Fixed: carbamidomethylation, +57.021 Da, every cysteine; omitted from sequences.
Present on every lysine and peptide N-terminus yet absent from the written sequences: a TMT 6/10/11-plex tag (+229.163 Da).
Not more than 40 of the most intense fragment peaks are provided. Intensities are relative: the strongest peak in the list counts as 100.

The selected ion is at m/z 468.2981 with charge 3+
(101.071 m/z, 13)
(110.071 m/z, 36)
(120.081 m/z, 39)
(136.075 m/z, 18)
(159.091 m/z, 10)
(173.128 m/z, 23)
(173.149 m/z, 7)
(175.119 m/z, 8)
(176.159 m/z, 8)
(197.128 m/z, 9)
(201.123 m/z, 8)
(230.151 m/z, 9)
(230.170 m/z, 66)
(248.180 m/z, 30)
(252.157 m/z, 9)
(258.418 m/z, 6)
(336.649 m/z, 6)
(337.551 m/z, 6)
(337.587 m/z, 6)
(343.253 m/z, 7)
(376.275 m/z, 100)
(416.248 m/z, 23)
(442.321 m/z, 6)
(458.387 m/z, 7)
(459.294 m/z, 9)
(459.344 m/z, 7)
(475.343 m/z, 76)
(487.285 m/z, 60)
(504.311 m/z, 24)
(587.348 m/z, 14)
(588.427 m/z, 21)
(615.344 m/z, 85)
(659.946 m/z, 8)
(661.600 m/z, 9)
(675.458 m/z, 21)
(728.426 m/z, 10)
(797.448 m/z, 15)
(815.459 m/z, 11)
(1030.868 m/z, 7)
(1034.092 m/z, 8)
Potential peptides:
  WAQISLVK: 0.99
Mods: only the fixed ones | Precursor mass error: -1.8 ppm | Explained intensity: 67% | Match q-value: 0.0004 | Taxon: Mus musculus | Residues the ladder does not order: none
Fragment matches: 101.071 imm Q | 159.091 imm W | 173.128 internal IS-CO | 201.123 internal IS | 230.170 intact tag | 376.275 y(1) | 416.248 b(1) | 459.294 a(2) | 475.343 y(2) | 487.285 b(2) | 587.348 a(3) | 588.427 y(3) | 615.344 b(3) | 675.458 y(4) | 728.426 b(4) | 797.448 b(5)-H2O | 815.459 b(5)

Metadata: Sample species: Mus musculus. Sample details: material: primary lung fibroblasts; tmt channels: control, hypoosmotic, hyperosmotic, low temperature, high temperature (duplicates) mixed in one run. Digestion protease: trypsin. Fragmentation: HCD; instrument: Q Exactive.